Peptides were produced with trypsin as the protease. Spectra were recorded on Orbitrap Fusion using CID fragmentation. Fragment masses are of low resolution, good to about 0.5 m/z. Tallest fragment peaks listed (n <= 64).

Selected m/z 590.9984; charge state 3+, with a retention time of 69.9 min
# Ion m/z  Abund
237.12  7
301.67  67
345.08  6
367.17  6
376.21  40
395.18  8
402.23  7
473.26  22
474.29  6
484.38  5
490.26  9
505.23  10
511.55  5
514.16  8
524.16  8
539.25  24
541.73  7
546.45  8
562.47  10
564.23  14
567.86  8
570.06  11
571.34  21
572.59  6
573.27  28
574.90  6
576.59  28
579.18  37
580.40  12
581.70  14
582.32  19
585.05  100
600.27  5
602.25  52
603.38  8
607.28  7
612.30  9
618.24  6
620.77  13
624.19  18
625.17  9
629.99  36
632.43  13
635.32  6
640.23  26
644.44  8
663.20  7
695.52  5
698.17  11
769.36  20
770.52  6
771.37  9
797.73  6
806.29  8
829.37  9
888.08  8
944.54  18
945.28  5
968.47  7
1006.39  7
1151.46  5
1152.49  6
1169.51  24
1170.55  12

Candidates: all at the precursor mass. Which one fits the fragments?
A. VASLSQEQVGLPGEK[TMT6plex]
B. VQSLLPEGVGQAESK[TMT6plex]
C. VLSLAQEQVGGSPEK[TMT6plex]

It is C, VLSLAQEQVGGSPEK[TMT6plex].

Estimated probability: 0.99
Annotation:
301.67	y(3)++
345.08	y(4)++
376.21	y(1)
395.18	b(4)-H2O
402.23	y(6)++
484.38	b(5)
505.23	y(2)
541.73	b(11)++
571.34	y(9)-H2O++
602.25	y(3)
603.38	y(3) isotope
612.30	b(6)
635.32	y(10)-H2O++
644.44	y(10)++
698.17	b(14)++
968.47	b(9)
1151.46	b(12)-H2O
1152.49	b(12)-NH3
1169.51	b(12)
1170.55	b(12) isotope